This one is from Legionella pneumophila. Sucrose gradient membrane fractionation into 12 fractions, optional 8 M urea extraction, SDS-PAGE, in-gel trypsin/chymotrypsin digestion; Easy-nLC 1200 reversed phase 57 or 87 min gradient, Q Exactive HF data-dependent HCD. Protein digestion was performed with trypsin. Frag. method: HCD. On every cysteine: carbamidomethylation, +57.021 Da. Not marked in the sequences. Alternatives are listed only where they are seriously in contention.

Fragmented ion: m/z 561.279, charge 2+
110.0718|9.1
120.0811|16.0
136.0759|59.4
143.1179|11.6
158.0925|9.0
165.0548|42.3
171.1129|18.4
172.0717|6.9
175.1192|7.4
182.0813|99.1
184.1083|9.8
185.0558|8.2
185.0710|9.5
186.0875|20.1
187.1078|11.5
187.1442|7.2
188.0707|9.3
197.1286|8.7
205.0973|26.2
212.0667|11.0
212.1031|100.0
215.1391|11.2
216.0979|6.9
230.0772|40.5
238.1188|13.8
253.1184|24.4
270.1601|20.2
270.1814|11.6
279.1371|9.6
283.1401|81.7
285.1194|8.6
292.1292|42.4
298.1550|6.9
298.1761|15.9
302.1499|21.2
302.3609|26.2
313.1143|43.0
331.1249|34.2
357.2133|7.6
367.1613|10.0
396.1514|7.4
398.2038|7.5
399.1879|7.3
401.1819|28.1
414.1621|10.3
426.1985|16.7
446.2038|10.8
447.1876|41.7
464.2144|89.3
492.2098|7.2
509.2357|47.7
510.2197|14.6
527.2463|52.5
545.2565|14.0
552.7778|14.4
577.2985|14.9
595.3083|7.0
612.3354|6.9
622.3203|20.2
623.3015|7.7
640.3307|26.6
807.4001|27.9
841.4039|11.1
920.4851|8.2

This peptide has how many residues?
Number of residues: 10.

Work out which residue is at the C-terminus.
Tyrosine, Y.

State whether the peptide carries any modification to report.
Modifications to report: none.

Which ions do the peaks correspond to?
m/z 182.0813: y1 +Y
m/z 253.1184: y2 +A
m/z 367.1613: y3 +N
m/z 464.2144: y4 +P
m/z 577.2985: y5 +I
m/z 230.0772: b2 +DN
m/z 331.1249: b3 +T
m/z 545.2565: b5 +LT
m/z 446.2038: y4-H2O
m/z 447.1876: y4-NH3
m/z 212.0667: b2-H2O
m/z 313.1143: b3-H2O
m/z 426.1985: b4-H2O
m/z 527.2463: b5-H2O
m/z 640.3307: b6-H2O
m/z 158.0925: internal-NA-CO
m/z 184.1083: internal-PN-CO
m/z 186.0875: internal-NA
m/z 187.1442: internal-TL-CO
m/z 197.1286: internal-TL-H2O
m/z 212.1031: internal-PN
m/z 215.1391: internal-TL
m/z 216.0979: internal-NT
m/z 283.1401: internal-PNA
m/z 136.0759: immonium Y

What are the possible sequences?
DNTLTIPNAY
Confidence in the match: 99%

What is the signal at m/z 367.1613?
Ion: y3. m/z: 367.1613. Corresponds to the last 3 residues (NAY), charge 1+.